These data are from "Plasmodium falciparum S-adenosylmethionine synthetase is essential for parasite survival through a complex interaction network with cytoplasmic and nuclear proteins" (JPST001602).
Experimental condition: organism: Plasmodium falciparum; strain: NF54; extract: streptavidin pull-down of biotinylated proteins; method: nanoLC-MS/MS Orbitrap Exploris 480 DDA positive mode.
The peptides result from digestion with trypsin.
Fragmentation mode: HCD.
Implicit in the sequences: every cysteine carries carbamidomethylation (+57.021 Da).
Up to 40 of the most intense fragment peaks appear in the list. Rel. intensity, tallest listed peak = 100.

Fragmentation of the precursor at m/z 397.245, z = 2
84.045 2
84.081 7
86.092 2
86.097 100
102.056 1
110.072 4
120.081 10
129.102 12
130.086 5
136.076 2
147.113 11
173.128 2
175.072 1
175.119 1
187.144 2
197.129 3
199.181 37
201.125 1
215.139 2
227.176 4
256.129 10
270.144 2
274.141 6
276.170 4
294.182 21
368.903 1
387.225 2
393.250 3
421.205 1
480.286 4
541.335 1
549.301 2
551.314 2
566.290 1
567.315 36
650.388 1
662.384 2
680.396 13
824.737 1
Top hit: IISSVFK, probability 0.98
PTMs: none
Molecular formula: C38H64N8O10
Calculated mass: 792.4745 Da
Cleavages seen: 6 of 6
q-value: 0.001
Observed mass: 792.475 Da
Annotated peaks: 84.081 imm(K-NH3) | 86.097 imm(L/I) | 120.081 imm(F) | 129.102 y1-H2O | 130.086 y1-NH3 | 147.113 y1 | 173.128 internal IS-CO | 175.072 internal SS | 199.181 a2 | 201.125 internal IS | 227.176 b2 | 256.129 internal SSV-H2O | 274.141 internal SSV | 276.170 y2-H2O | 294.182 y2 | 387.225 internal ISSV | 393.250 y3 | 480.286 y4 | 549.301 y5-H2O | 567.315 y5 | 662.384 y6-H2O | 680.396 y6